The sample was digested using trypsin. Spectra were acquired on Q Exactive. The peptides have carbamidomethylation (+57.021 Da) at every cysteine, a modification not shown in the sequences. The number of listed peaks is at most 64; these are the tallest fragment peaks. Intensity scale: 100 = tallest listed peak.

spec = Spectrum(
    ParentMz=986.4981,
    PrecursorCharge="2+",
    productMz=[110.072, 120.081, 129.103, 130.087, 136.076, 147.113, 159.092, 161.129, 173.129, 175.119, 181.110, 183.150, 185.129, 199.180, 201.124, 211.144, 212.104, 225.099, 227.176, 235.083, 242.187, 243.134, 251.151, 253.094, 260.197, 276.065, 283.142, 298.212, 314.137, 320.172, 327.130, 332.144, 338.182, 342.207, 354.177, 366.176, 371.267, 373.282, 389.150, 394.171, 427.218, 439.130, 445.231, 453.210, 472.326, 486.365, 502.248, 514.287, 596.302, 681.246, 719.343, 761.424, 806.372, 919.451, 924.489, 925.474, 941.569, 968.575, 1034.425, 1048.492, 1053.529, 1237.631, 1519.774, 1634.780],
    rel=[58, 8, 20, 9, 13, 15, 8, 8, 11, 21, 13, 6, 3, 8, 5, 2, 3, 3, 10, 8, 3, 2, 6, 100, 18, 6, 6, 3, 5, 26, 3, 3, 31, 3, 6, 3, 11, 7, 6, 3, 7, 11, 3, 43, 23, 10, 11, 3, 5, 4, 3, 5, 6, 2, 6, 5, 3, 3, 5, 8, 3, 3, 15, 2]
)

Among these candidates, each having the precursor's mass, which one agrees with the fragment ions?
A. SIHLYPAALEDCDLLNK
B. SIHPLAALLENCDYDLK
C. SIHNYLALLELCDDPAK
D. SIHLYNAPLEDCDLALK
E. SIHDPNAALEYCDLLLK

Choice E (SIHDPNAALEYCDLLLK). The matched b and y ions number 4 for A, 5 for B, 4 for C, 5 for D and 15 for E.

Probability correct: 0.99
Identified fragments:
  253.094 HD internal
  110.072 imm. H
  453.210 b4
  338.182 b3
  320.172 b3-H2O
  129.103 y1-H2O
  260.197 y2
  1519.774 y13
  147.113 y1
  136.076 imm. Y
  439.130 YCD internal
  173.129 a2
  227.176 LL internal
  486.365 y4
  130.087 y1-NH3
  199.180 LL-CO internal
  1048.492 b10
  373.282 y3
  806.372 b8
  354.177 PNAA internal
  283.142 PNA internal
  389.150 CDL internal
  251.151 IH internal
  924.489 y7
  276.065 CD internal
  596.302 PNAALE internal
  201.124 b2
  761.424 y6
  366.176 IHD internal
  185.129 AL internal
  1053.529 y8
  327.130 DPN internal
  242.187 y2-H2O
  1237.631 y10
  212.104 PN internal
  225.099 HD-CO internal
  919.451 b9
  243.134 LE internal